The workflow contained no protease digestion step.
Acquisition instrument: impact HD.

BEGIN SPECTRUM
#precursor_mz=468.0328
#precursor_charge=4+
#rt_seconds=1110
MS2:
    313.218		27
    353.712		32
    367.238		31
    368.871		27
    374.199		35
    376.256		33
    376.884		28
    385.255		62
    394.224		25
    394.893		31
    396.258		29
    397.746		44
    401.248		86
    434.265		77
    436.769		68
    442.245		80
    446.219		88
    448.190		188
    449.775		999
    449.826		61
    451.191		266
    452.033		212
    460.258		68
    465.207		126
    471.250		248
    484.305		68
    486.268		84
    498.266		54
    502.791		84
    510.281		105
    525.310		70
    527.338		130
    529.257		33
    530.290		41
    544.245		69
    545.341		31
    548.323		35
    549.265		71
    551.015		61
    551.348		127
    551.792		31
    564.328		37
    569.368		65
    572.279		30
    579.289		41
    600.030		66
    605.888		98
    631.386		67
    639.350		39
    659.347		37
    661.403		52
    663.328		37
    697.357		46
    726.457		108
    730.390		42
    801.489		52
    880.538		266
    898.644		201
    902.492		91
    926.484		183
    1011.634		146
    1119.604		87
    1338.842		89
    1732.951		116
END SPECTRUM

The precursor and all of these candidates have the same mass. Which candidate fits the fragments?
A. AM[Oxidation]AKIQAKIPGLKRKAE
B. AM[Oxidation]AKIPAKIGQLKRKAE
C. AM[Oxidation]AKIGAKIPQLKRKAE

AM[Oxidation]AKIQAKIPGLKRKAE, listed as A. b and y ions with a match: 13 for A, 7 for B and 10 for C.

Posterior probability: 99%
Fragment annotation:
631.386 y5
801.489 y7
401.248 y7++
449.775 y8++
1011.634 y9
605.888 y11++
1338.842 y12
726.457 y13++
527.338 y14+++
600.030 y16+++
659.347 b6
730.390 b7
551.015 b15+++
486.268 y4-NH3
880.538 y8-H2O
661.403 y12-NH3++
452.033 precursor-CH4SO++++
396.258 internal KIPG
460.258 internal M[Oxidation]AKI